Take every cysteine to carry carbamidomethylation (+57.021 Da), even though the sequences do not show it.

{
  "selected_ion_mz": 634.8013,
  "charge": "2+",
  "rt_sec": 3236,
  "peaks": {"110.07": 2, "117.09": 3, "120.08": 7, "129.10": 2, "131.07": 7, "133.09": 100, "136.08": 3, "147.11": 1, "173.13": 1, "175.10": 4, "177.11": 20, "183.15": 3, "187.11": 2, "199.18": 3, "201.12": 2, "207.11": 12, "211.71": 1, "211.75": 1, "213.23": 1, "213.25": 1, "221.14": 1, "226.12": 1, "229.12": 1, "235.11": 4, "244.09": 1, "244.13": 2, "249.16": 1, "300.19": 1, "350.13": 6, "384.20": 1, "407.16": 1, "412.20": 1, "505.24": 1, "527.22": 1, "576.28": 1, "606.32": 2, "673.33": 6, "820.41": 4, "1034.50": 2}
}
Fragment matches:
147.11: y1 +K
505.24: y4 +GWD
576.28: y5 +A
673.33: y6 +P
820.41: y7 +F
1034.50: y9 +DV
235.11: b2 +SF
350.13: b3 +D
129.10: y1-H2O
244.13: y2-H2O
207.11: a2
226.12: int PAG
412.20: int PAGW
527.22: int PAGWD
120.08: imm F
Rank 1: SFDVFPAGWDK [almost certain, 99%]
PTMs: none; Theoretical neutral mass: 1267.5873 Da; Share of listed intensity explained: 24%; Bond coverage: 7 of 10; Protein: Phosphomannomutase (SEC53, P07283); Location: 186-196; Cleavage: one end was not made by the enzyme

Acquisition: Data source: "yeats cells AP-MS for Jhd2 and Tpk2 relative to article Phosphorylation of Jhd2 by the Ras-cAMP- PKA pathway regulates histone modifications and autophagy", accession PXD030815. The biological material was derived from Saccharomyces cerevisiae. Yeast grown in YPD to OD600 1.0; bead-beater lysis; anti-FLAG or IgG bead pull-down of tagged bait; on-bead reduction, alkylation, trypsin digestion; C18 desalting; nanoLC (PepMap C18, 70 min gradient) on Q Exactive HF, DDA; Proteome Discoverer search with phosphosites. Conditions of this sample: material: affinity-purified protein complexes from cell lysate; medium: YPD rich medium; time: grown to OD600 1.0; extract: anti-FLAG or IgG bead affinity purification, on-bead trypsin digest. The protease used was trypsin. Mass spectrometer Q Exactive HF, fragmentation HCD.